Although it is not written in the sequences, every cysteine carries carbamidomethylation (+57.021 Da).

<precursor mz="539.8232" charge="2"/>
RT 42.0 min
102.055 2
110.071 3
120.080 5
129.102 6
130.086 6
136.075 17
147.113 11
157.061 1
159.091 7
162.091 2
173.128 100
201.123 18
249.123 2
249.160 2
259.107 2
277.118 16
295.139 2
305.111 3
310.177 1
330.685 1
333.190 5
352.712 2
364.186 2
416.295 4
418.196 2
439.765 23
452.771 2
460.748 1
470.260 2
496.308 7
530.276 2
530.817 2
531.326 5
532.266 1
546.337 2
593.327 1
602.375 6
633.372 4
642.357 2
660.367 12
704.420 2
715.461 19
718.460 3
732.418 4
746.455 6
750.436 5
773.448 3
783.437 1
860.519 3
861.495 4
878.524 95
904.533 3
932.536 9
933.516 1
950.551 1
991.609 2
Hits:
* SIYLRLWK (confidence 99%)
PTMs: none
Protein's organism: Homo sapiens
Precursor neutral mass: 1077.632 Da
Labelled peaks:
147.113	y1
333.190	y2
602.375	y4
715.461	y5
878.524	y6
439.765	y6^2
991.609	y7
496.308	y7^2
201.123	b2
364.186	b3
633.372	b5
746.455	b6
932.536	b7
129.102	y1-H2O
130.086	y1-NH3
861.495	y6-NH3
173.128	a2
718.460	a6
530.817	precursor-H2O^2
546.337	internal IYLR
136.075	immonium Y
159.091	immonium W

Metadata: This one is from Homo sapiens. Protease for the digest: trypsin. Dissociation method: HCD.